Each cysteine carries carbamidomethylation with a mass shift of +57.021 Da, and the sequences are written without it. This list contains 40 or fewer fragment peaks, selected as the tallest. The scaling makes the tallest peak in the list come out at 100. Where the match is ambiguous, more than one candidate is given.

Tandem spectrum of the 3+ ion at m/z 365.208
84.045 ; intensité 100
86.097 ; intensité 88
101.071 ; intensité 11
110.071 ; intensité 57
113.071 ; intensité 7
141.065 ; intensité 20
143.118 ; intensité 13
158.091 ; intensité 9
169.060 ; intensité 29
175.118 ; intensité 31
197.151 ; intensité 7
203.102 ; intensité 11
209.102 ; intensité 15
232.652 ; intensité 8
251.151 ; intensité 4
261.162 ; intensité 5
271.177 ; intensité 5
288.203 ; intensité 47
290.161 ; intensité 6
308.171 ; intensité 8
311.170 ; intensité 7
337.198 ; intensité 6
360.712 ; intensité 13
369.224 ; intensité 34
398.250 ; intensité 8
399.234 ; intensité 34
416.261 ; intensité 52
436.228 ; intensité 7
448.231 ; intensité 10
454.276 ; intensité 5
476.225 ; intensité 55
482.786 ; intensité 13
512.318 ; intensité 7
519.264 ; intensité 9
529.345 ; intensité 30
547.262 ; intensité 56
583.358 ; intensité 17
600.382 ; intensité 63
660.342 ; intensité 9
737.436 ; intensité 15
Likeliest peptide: EGGIHALQLR (secure)
Modified residues: none
Molecular formula: C47H80N16O14
Calculated mass: 1092.6040 Da
Backbone bonds with an ion: 8 of 9
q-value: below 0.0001
Protein: BolA-like protein (SMACR_05000, A0A8S9A6A4)
Organism: Sordaria macrospora
Precursor neutral mass: 1092.602 Da
Matched peaks: 84.045 [Imm-E-H2O], 86.097 [Imm-L/I], 101.071 [Imm-Q], 110.071 [Imm-H], 158.091 [y1-NH3], 169.060 [b2-H2O], 175.118 [y1], 209.102 [HA internal], 251.151 [IH internal], 271.177 [y2-NH3], 288.203 [y2], 308.171 [GIH internal], 360.712 [y6-NH3^2], 369.224 [y6^2], 398.250 [y3-H2O], 399.234 [y3-NH3], 416.261 [y3], 454.276 [y8^2], 476.225 [b5-H2O], 482.786 [y9^2], 512.318 [y4-NH3], 529.345 [y4], 547.262 [b6-H2O], 583.358 [y5-NH3], 600.382 [y5], 660.342 [b7-H2O], 737.436 [y6]

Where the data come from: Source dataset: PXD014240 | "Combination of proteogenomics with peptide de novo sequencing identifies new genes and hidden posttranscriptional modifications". The specimen is from Sordaria macrospora. Recorded for this sample: strain: R19027 (wild type); genotype: wild type; genome: PRJNA391581; material: mycelium; time: 7 days; medium: BMM liquid medium; method: trypsin digestion, pH 8. The digesting enzyme was trypsin.